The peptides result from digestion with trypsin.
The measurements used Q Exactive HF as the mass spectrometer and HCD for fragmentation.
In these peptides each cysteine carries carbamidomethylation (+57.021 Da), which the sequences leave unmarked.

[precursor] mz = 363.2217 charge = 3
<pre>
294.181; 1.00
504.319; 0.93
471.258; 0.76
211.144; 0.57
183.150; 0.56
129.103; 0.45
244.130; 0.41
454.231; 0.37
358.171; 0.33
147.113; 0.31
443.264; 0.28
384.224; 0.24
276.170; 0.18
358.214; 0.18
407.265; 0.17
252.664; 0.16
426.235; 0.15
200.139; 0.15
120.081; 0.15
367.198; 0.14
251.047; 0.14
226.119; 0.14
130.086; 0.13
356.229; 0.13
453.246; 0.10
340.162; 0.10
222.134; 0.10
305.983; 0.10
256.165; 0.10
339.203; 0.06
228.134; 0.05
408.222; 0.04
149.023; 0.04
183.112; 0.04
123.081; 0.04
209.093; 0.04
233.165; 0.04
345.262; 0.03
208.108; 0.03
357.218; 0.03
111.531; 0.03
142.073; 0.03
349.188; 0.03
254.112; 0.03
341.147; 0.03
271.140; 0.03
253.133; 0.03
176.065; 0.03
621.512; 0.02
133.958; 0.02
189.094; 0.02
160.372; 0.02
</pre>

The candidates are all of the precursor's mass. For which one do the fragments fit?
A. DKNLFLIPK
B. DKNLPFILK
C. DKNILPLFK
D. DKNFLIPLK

Best fit: C

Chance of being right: 99%
Peaks accounted for: imm. F 120.081, y1-H2O 129.103, y1-NH3 130.086, y1 147.113, internal-LP-CO 183.150, internal-NI-CO 200.139, internal-LP 211.144, b2-H2O 226.119, internal-NI 228.134, b2 244.130, y4²⁺ 252.664, y2-H2O 276.170, y2 294.181, b3-H2O 340.162, b3-NH3 341.147, internal-KNI 356.229, p-H2O³⁺ 357.218, b3 358.171, internal-PLF 358.214, y3 407.265, a4 443.264, b4-H2O 453.246, b4-NH3 454.231, b4 471.258, y4 504.319